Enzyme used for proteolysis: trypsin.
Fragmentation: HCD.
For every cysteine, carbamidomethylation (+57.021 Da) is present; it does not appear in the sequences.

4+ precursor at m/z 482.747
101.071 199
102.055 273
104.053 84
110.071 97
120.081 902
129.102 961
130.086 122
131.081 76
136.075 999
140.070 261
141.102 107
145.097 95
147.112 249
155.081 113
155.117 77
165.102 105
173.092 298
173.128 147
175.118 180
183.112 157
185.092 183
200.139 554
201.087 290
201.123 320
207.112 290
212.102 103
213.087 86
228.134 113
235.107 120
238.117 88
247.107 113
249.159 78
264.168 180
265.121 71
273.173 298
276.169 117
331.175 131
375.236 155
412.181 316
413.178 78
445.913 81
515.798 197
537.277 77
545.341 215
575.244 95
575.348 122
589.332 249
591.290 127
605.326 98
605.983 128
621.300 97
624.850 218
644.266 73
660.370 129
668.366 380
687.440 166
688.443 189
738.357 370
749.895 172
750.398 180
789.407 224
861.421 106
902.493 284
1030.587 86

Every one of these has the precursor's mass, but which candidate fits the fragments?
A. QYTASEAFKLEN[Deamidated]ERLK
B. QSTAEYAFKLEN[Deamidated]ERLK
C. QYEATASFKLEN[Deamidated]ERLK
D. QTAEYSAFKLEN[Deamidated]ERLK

Best fit: D
Looking at matched b and y ions, we get 10 for A, 10 for B, 11 for C and 13 for D.

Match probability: 0.90
Peak labels: 101.071 [a1] | 102.055 [imm E] | 120.081 [imm F] | 129.102 [y1-H2O] | 130.086 [y1-NH3] | 136.075 [imm Y] | 145.097 [TA-CO internal] | 147.112 [y1] | 155.081 [TA-H2O internal] | 173.092 [TA internal] | 200.139 [y3-NH3(2+)] | 201.087 [AE internal] | 212.102 [b2-H2O] | 213.087 [b2-NH3] | 264.168 [y4-H2O(2+)] | 273.173 [y4(2+)] | 276.169 [FK internal] | 412.181 [b4-H2O] | 445.913 [y11(3+)] | 515.798 [y8(2+)] | 545.341 [y4] | 575.244 [b5-H2O] | 589.332 [y9(2+)] | 624.850 [y10(2+)] | 660.370 [y5] | 668.366 [y11(2+)] | 749.895 [y12(2+)] | 750.398 [y12(2+) 13C] | 789.407 [y6] | 902.493 [y7] | 1030.587 [y8]